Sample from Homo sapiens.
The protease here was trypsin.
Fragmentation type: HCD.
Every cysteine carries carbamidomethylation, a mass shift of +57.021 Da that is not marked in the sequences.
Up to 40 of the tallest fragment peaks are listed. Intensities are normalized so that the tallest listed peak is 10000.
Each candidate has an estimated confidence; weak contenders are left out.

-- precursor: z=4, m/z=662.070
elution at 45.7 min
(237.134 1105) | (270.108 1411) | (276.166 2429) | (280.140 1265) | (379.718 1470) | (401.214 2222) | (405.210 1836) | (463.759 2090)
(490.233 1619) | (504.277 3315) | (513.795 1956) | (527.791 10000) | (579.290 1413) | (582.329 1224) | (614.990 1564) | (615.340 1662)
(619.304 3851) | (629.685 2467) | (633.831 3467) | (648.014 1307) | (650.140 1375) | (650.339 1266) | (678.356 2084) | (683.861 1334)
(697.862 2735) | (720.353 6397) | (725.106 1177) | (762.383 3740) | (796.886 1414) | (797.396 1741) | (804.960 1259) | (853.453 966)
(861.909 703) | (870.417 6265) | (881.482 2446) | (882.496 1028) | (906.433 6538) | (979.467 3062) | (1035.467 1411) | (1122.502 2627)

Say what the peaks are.
mz,ion
270.108,internal PDG
276.166,y2
379.718,b7^2
405.210,y3
463.759,b9^2
504.277,y4
527.791,b10^2
619.304,y5
633.831,b12^2
697.862,b14^2
720.353,y6
762.383,b15^2
796.886,b16-H2O^2
861.909,b17-NH3^2
870.417,b17^2
906.433,y7
1035.467,y8
1122.502,y9

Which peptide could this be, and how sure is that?
RRSSTVAPAQPDGAESEWTDVETR
Posterior probability: 99%

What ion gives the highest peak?
That peak, m/z 527.791, is b10^2: the first 10 residues (RRSSTVAPAQ), charge 2+.

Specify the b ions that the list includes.
b7, b9, b10, b12, b14, b15 and b17.